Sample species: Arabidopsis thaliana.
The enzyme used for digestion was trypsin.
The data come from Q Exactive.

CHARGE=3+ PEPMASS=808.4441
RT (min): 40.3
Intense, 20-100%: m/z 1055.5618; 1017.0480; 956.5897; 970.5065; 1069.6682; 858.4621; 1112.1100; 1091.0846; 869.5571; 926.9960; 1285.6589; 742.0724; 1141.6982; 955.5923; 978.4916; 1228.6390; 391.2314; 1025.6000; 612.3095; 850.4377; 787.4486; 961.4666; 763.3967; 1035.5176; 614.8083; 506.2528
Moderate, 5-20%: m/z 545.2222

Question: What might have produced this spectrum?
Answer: SILGLSHGFLLGHLQSSGLDFPK [99%]

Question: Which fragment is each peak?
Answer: 391.2314 [y3] | 763.3967 [y7] | 850.4377 [y8] | 978.4916 [y9] | 1228.6390 [y11] | 1285.6589 [y12] | 858.4621 [y16 2+] | 926.9960 [y17 2+] | 970.5065 [y18 2+] | 1055.5618 [y20 2+] | 1112.1100 [y21 2+] | 787.4486 [b15 2+] | 1017.0480 [b20 2+] | 961.4666 [y9-NH3]

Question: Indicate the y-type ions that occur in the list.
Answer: y3, y7, y8, y9, y11, y12, y16, y17, y18, y20 and y21.

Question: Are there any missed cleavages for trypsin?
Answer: There are none.

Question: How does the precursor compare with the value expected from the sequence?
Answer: A theoretical m/z of 808.4409 puts the error at +4.0 ppm.

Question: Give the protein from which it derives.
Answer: Ketol-acid reductoisomerase, chloroplastic (At3g58610, Q05758), residues 214 to 236.